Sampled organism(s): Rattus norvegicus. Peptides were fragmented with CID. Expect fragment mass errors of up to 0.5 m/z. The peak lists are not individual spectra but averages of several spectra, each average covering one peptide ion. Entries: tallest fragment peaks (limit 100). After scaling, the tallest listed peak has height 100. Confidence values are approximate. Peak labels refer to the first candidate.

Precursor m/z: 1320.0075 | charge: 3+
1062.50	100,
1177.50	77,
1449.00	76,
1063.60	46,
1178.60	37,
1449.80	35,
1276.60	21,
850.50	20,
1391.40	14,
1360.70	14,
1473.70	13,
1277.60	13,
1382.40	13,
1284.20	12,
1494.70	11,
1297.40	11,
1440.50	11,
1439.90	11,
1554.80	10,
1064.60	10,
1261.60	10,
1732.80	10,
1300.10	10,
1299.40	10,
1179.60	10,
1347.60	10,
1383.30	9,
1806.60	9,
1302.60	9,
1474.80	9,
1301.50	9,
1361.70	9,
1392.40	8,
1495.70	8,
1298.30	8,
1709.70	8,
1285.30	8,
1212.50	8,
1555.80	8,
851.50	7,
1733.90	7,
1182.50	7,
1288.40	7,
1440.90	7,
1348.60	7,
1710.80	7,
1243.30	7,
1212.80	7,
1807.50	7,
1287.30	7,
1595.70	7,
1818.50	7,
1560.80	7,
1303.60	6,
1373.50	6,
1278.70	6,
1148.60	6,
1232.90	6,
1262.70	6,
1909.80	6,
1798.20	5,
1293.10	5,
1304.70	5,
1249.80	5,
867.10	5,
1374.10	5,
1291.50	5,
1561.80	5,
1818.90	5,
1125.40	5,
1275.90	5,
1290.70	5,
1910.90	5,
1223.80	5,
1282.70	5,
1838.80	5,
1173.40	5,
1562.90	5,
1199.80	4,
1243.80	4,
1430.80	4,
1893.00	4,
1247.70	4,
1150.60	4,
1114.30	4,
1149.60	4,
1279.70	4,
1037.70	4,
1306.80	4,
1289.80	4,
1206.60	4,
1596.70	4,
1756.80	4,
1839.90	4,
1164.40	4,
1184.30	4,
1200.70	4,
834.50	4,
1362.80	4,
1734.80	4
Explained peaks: y(10)+ (1062.50), y(11)+ (1177.50), b(29)++ (1449.00), y(10)+ isotope (1063.60), y(11)+ isotope (1178.60), y(12)+ (1276.60), y(8)+ (850.50), b(28)++ (1391.40), b(13)+ (1360.70), b(14)+ (1473.70), y(12)+ isotope (1277.60), b(28)-H2O++ (1382.40), y(14)+ (1494.70), b(29)-H2O++ (1439.90), b(31)++ (1554.80), b(12)+ (1261.60), b(17)+ (1732.80), y(26)++ (1300.10), y(13)+ (1347.60), b(36)++ (1806.60), b(14)+ isotope (1474.80), b(13)+ isotope (1361.70), y(14)+ isotope (1495.70), y(16)+ (1709.70), y(8)+ isotope (851.50), b(17)+ isotope (1733.90), y(13)+ isotope (1348.60), y(16)+ isotope (1710.80), y(15)+ (1595.70), b(15)+ (1560.80), b(11)+ (1148.60), b(12)+ isotope (1262.70), y(18)+ (1909.80), b(15)+ isotope (1561.80), y(18)+ isotope (1910.90), y(17)+ (1838.80), b(11)+ isotope (1149.60), y(15)+ isotope (1596.70), b(35)++ (1756.80), y(17)+ isotope (1839.90), b(8)+ (834.50)
Matches:
* LPLPLGKDEGQIVLSGDSGTAAENTFAVDPDSGFLVATR (99%)
Calculated monoisotopic mass: 3957.0007 Da; Intensity explained: 62%; Order taken from the database: L1-D8, E9-Q11, G16-D17, S18-A21, P30-D31, S32-L35, A37-R39